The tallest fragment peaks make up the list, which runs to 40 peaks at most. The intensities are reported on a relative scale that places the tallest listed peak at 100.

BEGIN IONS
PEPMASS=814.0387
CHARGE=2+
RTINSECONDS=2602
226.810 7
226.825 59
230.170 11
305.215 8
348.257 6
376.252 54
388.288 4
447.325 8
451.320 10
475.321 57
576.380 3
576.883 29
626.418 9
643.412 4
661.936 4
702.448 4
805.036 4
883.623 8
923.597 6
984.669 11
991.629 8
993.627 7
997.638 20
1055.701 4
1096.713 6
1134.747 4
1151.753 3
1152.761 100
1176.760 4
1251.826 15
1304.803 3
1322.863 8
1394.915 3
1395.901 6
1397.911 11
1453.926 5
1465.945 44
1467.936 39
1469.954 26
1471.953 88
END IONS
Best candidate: (tmtpro)-AVPATK(tmtpro)K(tmtpro)
Certainty: 99%
Mods: a TMTpro tag on the N-terminus, a TMTpro tag on K6 and a TMTpro tag on K7
Chemical formula: C56[13C]21H134N12[15N]6O18
Precursor mass error: -1.3 ppm
Intensity explained: 48%
Cleavages seen: 6 of 6
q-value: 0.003
Measured neutral mass: 1626.063 Da
Residues whose order the peaks leave open: none
Ions assigned:
- intact tag, 305.215
- a1, 348.257
- b1, 376.252
- a2, 447.325
- y1, 451.320
- b2, 475.321
- y5^2, 576.883
- y6^2, 626.418
- b4, 643.412
- int. PATK(tmtpro), 702.448
- prec-18^2, 805.036
- y2, 883.623
- y3, 984.669
- y4, 1055.701
- y5-18, 1134.747
- y5, 1152.761
- b6, 1176.760
- y6, 1251.826

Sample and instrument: The proteins were cleaved with trypsin. The experiment used Orbitrap Fusion Lumos as its mass spectrometer.